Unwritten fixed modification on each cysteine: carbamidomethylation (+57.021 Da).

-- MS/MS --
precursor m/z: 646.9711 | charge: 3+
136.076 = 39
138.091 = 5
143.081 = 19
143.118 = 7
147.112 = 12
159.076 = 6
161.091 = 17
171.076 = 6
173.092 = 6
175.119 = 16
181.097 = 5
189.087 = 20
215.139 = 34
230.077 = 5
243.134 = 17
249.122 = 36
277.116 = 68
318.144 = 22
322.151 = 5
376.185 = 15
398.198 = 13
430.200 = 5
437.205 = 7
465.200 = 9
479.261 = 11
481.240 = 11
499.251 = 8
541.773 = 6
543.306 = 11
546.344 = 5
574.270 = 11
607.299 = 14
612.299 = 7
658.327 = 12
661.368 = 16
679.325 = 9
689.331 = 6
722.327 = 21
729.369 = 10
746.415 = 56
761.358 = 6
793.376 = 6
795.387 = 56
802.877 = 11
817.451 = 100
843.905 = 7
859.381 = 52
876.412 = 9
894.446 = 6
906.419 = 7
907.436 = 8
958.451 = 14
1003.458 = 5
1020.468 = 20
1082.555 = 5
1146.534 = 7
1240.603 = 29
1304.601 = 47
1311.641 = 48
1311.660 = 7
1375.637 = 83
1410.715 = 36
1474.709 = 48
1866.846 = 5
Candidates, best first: {"STFEVAGTSTVHDWVM(+15.99)R": "99%"}
PTMs: oxidation on M16
Chemical formula: C84H127N23O28S
Monoisotopic mass: 1937.8942 Da
Intensity explained: 51%
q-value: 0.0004
Order not fixed by the main ion series: S1-T2, F3-E4, G7-T8, S9-T10, W14-V15
Peaks accounted for:
175.119 → y1
322.151 → y2
607.299 → y4
722.327 → y5
859.381 → y6
430.200 → y6 2+
958.451 → y7
1146.534 → y9
1304.601 → y11
1375.637 → y12
1474.709 → y13
189.087 → b2
465.200 → b4
793.376 → b8
543.306 → y4-CH4SO
658.327 → y5-CH4SO
795.387 → y6-CH4SO
398.198 → y6-CH4SO 2+
1240.603 → y11-CH4SO
1311.641 → y12-CH4SO
679.325 → y12-H2O 2+
1410.715 → y13-CH4SO
171.076 → b2-H2O
318.144 → b3-H2O
161.091 → a2
437.205 → a4
376.185 → internal FEV

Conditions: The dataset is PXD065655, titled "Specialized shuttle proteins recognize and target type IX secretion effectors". Sampled organism(s): Flavobacterium johnsoniae. The sample: strain: CJ1827 (streptomycin-resistant derivative of ATCC 17061); material: cell lysate; medium: Casitone Yeast Extract (CYE); extract: anti-GFP co-immunoprecipitation after DSSO cross-linking. Cleavage enzyme: trypsin. The instrument was Q Exactive Plus. Processing: isotope clusters collapsed and converted to charge 1; other peaks left as measured.